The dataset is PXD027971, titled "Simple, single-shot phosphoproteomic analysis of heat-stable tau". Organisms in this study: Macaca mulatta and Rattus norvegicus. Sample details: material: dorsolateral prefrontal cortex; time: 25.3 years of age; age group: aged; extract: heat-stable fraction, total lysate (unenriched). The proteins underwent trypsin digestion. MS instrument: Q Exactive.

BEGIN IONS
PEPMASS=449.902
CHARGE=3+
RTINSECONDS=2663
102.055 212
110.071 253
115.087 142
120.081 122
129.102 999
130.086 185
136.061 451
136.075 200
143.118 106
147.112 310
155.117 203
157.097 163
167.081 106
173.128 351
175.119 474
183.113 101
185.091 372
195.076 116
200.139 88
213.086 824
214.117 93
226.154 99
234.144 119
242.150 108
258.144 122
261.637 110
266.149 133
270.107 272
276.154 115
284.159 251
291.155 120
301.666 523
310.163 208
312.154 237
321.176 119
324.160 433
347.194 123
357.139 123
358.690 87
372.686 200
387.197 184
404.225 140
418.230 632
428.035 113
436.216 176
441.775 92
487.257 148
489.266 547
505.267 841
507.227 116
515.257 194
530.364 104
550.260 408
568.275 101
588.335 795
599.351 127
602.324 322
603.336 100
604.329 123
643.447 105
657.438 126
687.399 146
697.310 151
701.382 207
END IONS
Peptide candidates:
1. TERYPPVSPSSK: high, 99%
Intensity explained: 36%
Backbone bonds with an ion: 8 of 11
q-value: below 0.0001
Measured neutral mass: 1346.684 Da
Residues the ladder does not order: T1-R3, V7-S8
Matched peaks:
102.055 → immonium E
129.102 → y1-H2O
130.086 → y1-NH3
136.075 → immonium Y
147.112 → y1
213.086 → b2-H2O
234.144 → y2
266.149 → PVS-H2O internal
284.159 → PVS internal
321.176 → y3
324.160 → b5++
372.686 → b6++
387.197 → b3
418.230 → y4
550.260 → b4
604.329 → y6
701.382 → y7